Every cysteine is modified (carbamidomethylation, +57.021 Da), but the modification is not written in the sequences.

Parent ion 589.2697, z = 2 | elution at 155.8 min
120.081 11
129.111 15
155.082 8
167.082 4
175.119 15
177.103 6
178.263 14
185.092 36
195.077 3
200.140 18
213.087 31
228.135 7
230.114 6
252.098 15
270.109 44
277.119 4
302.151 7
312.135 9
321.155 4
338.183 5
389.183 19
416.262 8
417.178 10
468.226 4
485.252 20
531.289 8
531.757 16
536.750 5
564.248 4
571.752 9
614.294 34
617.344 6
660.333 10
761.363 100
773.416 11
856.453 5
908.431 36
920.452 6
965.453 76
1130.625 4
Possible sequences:
1. DPGFFEFYR (very high, 99%)
Modifications: none
Formula: C58H72N12O15
Precursor mass error: +0.7 ppm
Intensity explained: 77%
Bond coverage: 8 of 8
Species: Rhizobium etli
Peak annotations: 761.363 [y5] | 965.453 [y7] | 270.109 [b3] | 908.431 [y6] | 185.092 [a2] | 614.294 [y4] | 213.087 [b2] | 485.252 [y3] | 389.183 [a4] | 531.757 [y8^2+] | 252.098 [b3-H2O] | 175.119 [y1] | 120.081 [imm. F] | 417.178 [b4] | 155.082 [internal PG] | 302.151 [internal PGF] | 338.183 [y2] | 277.119 [internal FE] | 468.226 [y3-NH3] | 321.155 [y2-NH3] | 564.248 [b5] | 195.077 [b2-H2O]

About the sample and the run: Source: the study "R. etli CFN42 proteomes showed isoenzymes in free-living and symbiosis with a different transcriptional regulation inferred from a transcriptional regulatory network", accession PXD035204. Taxonomy: Rhizobium etli CFN 42. Sample details: strain: CFN42; material: free-living cells; setting: free-living culture; time: 6 h growth; medium: minimal medium with ammonium chloride and succinate. The enzyme used for digestion was trypsin. These are HCD spectra acquired on LTQ.